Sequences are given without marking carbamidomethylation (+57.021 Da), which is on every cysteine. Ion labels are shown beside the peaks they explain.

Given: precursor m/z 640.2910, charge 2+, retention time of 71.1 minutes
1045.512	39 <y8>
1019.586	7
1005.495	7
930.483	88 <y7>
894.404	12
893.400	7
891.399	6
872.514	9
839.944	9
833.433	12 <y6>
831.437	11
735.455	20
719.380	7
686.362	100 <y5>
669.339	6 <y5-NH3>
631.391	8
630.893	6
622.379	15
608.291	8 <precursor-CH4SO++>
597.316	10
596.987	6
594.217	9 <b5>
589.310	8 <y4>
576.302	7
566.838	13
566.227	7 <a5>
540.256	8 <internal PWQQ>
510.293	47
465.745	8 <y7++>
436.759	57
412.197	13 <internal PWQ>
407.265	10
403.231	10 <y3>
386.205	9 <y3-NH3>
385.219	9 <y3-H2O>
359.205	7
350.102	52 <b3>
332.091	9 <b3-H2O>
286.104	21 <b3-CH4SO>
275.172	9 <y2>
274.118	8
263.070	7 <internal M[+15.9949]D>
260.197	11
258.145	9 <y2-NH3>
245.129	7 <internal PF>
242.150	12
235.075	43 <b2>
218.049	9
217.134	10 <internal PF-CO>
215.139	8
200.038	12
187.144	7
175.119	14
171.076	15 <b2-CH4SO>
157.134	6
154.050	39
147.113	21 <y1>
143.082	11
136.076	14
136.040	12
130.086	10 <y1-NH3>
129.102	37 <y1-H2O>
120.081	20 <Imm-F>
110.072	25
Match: SM[+15.9949]DPFPWQQK
Match probability: 99%
Lower-ranked matches: none close
Theoretical neutral mass: 1278.5703 Da | Error: -2.2 ppm | Explained intensity: 56% | Cleavages seen: 8 of 9 | Protein: LIM domain kinase 2 (LIMK2, P53671) | Protein positions: 419-428 | Taxon: Homo sapiens | Observed mass: 1278.567 Da | Stretches of unproven order: S1-M2

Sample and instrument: In terms of species, the sample is from Homo sapiens. Experimental condition: material: cultured breast cancer cells. The protease here was trypsin. Fragmentation = HCD.